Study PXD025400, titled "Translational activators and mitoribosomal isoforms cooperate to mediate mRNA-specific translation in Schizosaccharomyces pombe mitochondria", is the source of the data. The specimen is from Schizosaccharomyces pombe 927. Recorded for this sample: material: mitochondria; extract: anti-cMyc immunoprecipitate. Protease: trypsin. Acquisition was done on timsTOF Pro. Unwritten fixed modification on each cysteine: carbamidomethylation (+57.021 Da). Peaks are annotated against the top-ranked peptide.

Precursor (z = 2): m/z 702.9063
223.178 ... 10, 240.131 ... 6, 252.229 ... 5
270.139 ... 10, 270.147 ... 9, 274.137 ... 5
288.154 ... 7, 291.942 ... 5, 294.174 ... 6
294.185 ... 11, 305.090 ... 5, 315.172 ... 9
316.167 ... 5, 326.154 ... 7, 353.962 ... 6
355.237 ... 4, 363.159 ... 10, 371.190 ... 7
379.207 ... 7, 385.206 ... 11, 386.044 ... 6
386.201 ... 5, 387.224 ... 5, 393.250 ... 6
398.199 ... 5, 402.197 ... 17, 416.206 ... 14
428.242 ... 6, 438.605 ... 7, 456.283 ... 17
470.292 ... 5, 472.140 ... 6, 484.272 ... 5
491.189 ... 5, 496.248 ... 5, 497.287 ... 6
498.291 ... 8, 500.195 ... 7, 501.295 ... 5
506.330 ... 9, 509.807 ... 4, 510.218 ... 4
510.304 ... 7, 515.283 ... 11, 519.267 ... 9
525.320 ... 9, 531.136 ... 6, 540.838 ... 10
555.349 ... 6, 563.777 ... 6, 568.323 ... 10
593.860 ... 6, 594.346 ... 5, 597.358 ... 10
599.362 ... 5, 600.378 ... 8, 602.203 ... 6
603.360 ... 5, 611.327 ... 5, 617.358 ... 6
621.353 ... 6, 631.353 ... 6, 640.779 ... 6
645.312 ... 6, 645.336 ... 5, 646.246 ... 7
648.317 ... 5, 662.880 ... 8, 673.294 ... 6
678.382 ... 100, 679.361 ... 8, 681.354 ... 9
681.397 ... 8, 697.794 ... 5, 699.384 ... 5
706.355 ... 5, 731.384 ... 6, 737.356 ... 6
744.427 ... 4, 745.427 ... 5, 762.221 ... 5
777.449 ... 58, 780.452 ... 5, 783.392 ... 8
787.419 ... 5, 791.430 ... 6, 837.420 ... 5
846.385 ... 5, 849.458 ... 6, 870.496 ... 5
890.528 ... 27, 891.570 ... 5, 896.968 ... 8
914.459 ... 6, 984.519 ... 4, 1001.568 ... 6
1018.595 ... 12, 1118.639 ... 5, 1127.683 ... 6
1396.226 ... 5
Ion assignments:
* 294.185 = y2 +FK
* 393.250 = y3 +V
* 506.330 = y4 +L
* 621.353 = y5 +D
* 678.382 = y6 +G
* 777.449 = y7 +V
* 890.528 = y8 +L
* 1018.595 = y9 +Q
* 509.807 = y9 2+
* 288.154 = b3 +LSS
* 387.224 = b4 +V
* 515.283 = b5 +Q
* 603.360 = y5-H2O
* 1001.568 = y9-NH3
* 501.295 = y9-NH3 2+
* 594.346 = y11-NH3 2+
* 270.147 = b3-H2O
* 274.137 = SSV internal
* 385.206 = LVGD internal
* 402.197 = SSVQ internal
Top candidate: LSSVQLVGDLVFK
Confidence: confident
Not ruled out: nothing close
Modified residues: none; Mass error: -3.1 ppm; Intensity explained: 38%; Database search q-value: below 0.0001; Protein: eIF-2-alpha kinase activator gcn1 (gcn1, Q10105); Protein's organism: Schizosaccharomyces pombe; Neutral mass: 1403.798 Da; Order not fixed by the main ion series: L1-S3, F12-K13